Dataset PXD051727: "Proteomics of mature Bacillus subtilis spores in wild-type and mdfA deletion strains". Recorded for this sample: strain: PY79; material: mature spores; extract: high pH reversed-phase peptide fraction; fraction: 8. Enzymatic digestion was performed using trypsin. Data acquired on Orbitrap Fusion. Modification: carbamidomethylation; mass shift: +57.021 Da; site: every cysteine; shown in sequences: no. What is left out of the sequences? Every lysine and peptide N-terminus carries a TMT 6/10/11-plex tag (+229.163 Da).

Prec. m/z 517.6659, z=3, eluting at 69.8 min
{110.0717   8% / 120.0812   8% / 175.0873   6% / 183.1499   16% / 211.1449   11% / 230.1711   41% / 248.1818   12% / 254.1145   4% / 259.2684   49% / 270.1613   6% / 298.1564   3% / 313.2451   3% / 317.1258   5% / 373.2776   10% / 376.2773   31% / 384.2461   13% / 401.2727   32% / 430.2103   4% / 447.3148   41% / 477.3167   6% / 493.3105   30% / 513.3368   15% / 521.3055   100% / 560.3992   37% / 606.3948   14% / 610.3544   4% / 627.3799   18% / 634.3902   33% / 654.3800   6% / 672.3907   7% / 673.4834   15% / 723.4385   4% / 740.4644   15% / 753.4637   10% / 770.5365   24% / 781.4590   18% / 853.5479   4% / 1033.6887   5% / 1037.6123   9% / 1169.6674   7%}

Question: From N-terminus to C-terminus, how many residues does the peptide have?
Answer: It contains 10 residues.

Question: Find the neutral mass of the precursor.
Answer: The value is 1549.976 Da, the product of (m/z − 1.00728) and 3.

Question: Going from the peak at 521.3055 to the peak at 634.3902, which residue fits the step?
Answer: Gap 113.0847: leucine or isoleucine (L/I), residue mass 113.0841.

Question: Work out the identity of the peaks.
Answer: y1 = 376.28; y2 = 447.31; y3 = 560.40; y4 = 673.48; y5 = 770.54; b2 = 384.25; b3 = 521.31; b4 = 634.39; b5 = 781.46; a3 = 493.31; a4 = 606.39; a5 = 753.46; int. PL-CO = 183.15; int. PL = 211.14; H immonium = 110.07; F immonium = 120.08; intact tag = 230.17

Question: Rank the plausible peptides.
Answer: PGHIFPLIAK (prob. 0.99)

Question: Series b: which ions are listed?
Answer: b2, b3, b4 and b5.

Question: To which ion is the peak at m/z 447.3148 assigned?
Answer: Ion: y2. m/z: 447.3148. Corresponds to the last 2 residues (AK), charge 1+.